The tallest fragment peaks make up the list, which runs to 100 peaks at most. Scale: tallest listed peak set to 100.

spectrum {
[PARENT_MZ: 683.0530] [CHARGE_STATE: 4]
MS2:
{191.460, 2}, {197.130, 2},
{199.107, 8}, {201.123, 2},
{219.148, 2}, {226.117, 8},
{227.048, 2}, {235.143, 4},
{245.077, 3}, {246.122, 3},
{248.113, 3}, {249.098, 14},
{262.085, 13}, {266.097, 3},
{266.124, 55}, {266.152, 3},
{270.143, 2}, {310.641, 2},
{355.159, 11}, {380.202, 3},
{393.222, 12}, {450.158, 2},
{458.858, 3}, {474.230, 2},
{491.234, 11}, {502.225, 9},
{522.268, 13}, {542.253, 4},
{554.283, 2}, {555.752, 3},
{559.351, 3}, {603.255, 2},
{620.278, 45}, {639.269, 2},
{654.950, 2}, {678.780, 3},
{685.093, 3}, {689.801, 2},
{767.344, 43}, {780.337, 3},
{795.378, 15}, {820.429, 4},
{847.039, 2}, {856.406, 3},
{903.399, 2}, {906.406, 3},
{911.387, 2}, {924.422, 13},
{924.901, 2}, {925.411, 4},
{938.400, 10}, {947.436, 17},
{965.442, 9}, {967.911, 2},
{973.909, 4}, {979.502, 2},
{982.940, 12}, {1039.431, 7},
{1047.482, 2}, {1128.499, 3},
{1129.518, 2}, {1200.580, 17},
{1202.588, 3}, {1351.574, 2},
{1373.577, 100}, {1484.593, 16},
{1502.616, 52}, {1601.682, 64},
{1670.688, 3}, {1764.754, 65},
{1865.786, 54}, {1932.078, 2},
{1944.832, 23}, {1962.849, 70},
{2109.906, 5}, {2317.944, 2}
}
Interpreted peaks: 393.222 -> y3 +AFR, 522.268 -> y4 +E, 795.378 -> y6 +IC[+57.0215], 924.422 -> y7 +E, 1039.431 -> y8 +D, 1351.574 -> y11 +PTN, 1502.616 -> y12 +E[+21.9819], 1601.682 -> y13 +V, 1764.754 -> y14 +Y, 1865.786 -> y15 +T, 1962.849 -> y16 +P, 2109.906 -> y17 +F, 266.124 -> b2 +HQ, 491.234 -> b4 +PQ, 246.122 -> b4(2+), 620.278 -> b5 +E, 310.641 -> b5(2+), 767.344 -> b6 +F, 965.442 -> b8 +PT, 1128.499 -> b9 +Y, 689.801 -> b11(2+) +VE[+21.9819], 903.399 -> b15(2+), 967.911 -> b16(2+) +E, 906.406 -> y7-H2O, 1484.593 -> y12-H2O, 924.901 -> y15-NH3(2+), 1944.832 -> y16-H2O, 248.113 -> b2-H2O, 249.098 -> b2-NH3, 603.255 -> b5-NH3, 947.436 -> b8-H2O, 555.752 -> b9-H2O(2+), 780.337 -> b13-NH3(2+), 199.107 -> PT internal, 226.117 -> QP internal, 245.077 -> DE internal, 355.159 -> PQE internal, 502.225 -> PQEF internal
Suggested sequence: HQPQEFPTYVEPTNDEIC[+57.0215]EAFR with a sodium ion in place of a proton (+21.982 Da) (unlocalised)
Confidence: very likely, 90%
Observed mass: 2728.183 Da

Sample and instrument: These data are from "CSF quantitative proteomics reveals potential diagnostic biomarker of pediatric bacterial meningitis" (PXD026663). Sample origin: Homo sapiens. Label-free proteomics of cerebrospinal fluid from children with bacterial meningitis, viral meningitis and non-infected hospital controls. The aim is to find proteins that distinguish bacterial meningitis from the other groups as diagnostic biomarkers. Sample conditions: material: cerebrospinal fluid. For digestion, trypsin was used. For these measurements the instrument was Q Exactive. Processing: isotope clusters collapsed and converted to charge 1; other peaks left as measured.